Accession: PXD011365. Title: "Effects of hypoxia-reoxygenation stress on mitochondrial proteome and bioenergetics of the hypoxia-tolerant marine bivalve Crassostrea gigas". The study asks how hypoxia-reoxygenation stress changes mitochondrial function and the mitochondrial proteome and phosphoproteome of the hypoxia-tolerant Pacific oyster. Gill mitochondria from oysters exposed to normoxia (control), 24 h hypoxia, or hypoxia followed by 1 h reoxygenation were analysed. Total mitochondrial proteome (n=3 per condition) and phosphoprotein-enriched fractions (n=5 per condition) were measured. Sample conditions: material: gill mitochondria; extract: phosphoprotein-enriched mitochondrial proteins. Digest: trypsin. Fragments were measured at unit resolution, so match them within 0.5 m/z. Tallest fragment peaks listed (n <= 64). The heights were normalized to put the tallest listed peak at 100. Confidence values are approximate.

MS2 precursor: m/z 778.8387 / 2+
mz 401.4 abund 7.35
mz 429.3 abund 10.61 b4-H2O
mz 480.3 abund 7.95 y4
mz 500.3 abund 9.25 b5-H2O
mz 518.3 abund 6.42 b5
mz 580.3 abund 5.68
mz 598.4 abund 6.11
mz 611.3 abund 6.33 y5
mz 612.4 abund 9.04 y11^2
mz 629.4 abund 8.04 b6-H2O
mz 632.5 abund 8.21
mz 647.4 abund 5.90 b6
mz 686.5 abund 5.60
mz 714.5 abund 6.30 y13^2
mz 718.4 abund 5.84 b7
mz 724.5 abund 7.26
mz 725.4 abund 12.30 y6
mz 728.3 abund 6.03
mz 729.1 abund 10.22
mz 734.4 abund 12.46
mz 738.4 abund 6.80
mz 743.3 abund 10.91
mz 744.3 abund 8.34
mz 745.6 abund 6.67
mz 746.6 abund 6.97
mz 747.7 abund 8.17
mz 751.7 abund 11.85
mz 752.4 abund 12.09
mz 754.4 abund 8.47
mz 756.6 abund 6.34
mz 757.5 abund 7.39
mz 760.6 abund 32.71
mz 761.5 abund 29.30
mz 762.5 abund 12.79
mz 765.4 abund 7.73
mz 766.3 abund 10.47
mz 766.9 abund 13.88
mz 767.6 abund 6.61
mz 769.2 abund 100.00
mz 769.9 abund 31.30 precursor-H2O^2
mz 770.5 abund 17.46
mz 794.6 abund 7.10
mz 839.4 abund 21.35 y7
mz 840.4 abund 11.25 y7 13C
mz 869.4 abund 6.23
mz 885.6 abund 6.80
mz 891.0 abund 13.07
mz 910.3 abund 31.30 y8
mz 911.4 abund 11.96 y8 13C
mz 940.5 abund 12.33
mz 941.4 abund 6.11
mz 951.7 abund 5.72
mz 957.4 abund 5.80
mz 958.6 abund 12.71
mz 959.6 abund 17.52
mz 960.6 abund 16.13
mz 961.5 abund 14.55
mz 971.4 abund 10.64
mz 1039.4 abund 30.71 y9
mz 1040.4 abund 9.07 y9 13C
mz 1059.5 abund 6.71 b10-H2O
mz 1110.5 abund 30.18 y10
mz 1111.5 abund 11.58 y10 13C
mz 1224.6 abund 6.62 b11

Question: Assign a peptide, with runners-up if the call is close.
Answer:
  EGFIAEANNMM[Oxidation]EGK (confidence 0.90)
  EGFIAEANNM[Oxidation]MEGK (confidence 0.05)
Same sequence; the site is what is uncertain.

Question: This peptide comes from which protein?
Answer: Glucosidase 2 subunit beta (A0A8W8L0L3), residues 149 to 162 (shared; other genes: 4).

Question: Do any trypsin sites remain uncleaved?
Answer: Count: 0.